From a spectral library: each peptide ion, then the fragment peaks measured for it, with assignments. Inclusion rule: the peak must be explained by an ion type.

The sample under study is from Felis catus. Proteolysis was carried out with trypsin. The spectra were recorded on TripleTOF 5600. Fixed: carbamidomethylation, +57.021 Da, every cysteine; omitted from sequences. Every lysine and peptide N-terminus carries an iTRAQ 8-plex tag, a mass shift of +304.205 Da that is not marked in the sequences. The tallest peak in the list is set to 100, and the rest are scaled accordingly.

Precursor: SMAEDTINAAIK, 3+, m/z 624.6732
102.056 12 immonium E
392.247 32 b1
451.316 100 y1
523.282 21 b2
564.392 18 y2
566.331 14 a3
594.326 19 b3
723.354 13 b4
838.399 18 b5
921.423 29 b6-H2O
939.448 23 b6
1034.526 11 b7-H2O
1052.529 13 b7
P(correct): 0.90

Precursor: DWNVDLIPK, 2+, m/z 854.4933
159.092 11 immonium W
305.213 12 tag ion
420.241 47 b1
451.320 18 y1
548.368 100 y2
606.319 10 b2
720.353 15 b3
802.404 10 b4-NH3
819.429 16 b4
934.463 19 b5
1047.528 19 b6
1160.627 29 b7
P(correct): 0.99

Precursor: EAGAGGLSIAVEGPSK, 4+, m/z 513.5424
143.117 27 int(GL-CO)
155.082 8 int(GP)
171.114 15 int(GL)
185.130 10 int(IA)
272.160 17 int(SIA)
305.212 14 tag ion
434.253 69 b1
451.313 96 y1
505.295 26 b2
538.358 33 y2
544.298 19 b3-H2O
562.310 100 b3
633.349 24 b4
635.398 20 y3
690.373 24 b5
692.422 45 y4
747.383 88 b6
803.461 8 y5-H2O
821.457 12 y5
860.484 15 b7
929.484 35 b8-H2O
947.514 15 b8
P(correct): 0.99

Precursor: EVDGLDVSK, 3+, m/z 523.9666
451.321 58 y1
533.319 30 b2
538.348 100 y2
630.323 20 b3-H2O
648.338 41 b3
687.354 35 b4-H2O
705.354 34 b4
933.476 53 b6
P(correct): 0.99

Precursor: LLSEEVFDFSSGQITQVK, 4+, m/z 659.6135
102.056 10 immonium E
186.085 8 int(GQ)
199.072 8 int(SE-H2O)
217.080 9 int(SE)
217.096 10 int(FS-H2O)
230.114 9 int(TQ)
235.108 26 int(FS)
263.103 19 int(FD)
273.121 11 int(SGQ)
305.209 31 tag ion
390.300 14 a1
418.295 92 b1
451.315 100 y1
531.375 53 b2
550.386 52 y2
600.398 30 b3-H2O
618.403 18 b3
661.430 9 y3-NH3
678.444 13 y3
729.445 13 b4-H2O
747.463 29 b4
779.506 17 y4
876.493 86 b5
975.558 19 b6
1237.665 9 b8
P(correct): 0.99